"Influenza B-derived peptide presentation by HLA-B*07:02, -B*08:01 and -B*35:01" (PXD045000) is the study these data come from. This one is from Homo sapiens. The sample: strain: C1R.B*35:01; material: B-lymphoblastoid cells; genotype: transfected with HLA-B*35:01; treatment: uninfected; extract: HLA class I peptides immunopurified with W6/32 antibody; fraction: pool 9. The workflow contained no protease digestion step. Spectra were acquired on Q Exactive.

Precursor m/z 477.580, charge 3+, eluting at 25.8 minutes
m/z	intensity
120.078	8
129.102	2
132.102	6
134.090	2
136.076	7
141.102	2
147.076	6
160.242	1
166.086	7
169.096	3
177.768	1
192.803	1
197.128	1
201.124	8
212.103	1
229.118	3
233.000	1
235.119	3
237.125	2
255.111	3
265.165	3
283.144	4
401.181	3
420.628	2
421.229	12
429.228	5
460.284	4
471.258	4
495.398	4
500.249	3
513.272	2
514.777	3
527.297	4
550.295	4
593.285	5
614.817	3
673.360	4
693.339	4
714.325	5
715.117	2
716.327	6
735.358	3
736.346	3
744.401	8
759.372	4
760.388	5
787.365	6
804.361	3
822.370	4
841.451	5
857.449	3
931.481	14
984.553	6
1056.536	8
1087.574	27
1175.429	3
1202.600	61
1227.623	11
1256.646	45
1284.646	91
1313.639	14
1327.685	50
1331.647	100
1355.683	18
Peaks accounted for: 120.08 is F immonium; 147.08 is y(2); 197.13 is PV internal; 201.12 is a(2); 229.12 is b(2); 401.18 is EDR internal; 500.25 is b(4); 593.29 is y(13)-NH3^2+; 735.36 is y(9); 931.48 is y(11); 1087.57 is y(12); 1202.60 is y(13); 1227.62 is b(12); 1256.65 is a(13); 1284.65 is b(13); 1313.64 is y(14)-H2O; 1327.69 is a(14); 1331.65 is y(14); 1355.68 is b(14)
Peptide candidates:
  VEDRPVGGRGFGGAG (confidence 0.95)
Elemental formula: C60H95N21O20
Calculated monoisotopic mass: 1429.7062 Da
Intensity explained: 73%
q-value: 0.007
Protein: Golgi membrane protein 1 (GOLM1, Q8NBJ4)
Residues: 280-294
Protein's organism: Homo sapiens
Precursor neutral mass: 1429.718 Da
Residues whose order the peaks leave open: P5-V6, G7-G12